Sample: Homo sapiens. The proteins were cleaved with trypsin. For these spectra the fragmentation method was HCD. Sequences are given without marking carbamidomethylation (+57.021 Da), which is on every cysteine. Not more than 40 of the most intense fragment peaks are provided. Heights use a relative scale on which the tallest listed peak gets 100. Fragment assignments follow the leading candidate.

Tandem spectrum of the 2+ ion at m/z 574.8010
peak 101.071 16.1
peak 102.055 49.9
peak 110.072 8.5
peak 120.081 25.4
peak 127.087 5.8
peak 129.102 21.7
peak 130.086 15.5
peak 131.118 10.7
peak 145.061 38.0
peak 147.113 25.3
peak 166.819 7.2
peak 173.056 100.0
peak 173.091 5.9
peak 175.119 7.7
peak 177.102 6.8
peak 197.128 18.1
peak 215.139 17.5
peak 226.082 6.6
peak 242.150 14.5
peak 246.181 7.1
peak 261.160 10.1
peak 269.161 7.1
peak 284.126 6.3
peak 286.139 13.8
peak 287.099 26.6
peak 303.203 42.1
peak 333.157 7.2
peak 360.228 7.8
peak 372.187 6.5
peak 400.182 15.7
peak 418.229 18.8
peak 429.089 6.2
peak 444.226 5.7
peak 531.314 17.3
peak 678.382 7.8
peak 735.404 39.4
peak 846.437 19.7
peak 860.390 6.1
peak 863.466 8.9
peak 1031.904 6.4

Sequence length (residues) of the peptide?
Length: 10 residues.

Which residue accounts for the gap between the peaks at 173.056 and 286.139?
Gap 113.083: leucine or isoleucine (L/I), residue mass 113.084.

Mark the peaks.
m/z 173.056: b1+
m/z 102.055: immonium E
m/z 303.203: y3+
m/z 735.404: y7+
m/z 145.061: a1+
m/z 120.081: immonium F
m/z 147.113: y1+
m/z 129.102: y1-H2O+
m/z 846.437: y8-NH3+
m/z 418.229: y4+
m/z 531.314: y5+
m/z 101.071: immonium Q
m/z 130.086: y1-NH3+
m/z 242.150: internal LQ
m/z 286.139: b2+
m/z 261.160: internal FL
m/z 863.466: y8+
m/z 678.382: y6+
m/z 333.157: internal QGF
m/z 246.181: y2+

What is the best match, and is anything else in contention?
{"(carb)-ELQGFLDGVK": "high"}

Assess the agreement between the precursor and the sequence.
The m/z should be 574.8009 in theory, so the error is +0.1 ppm.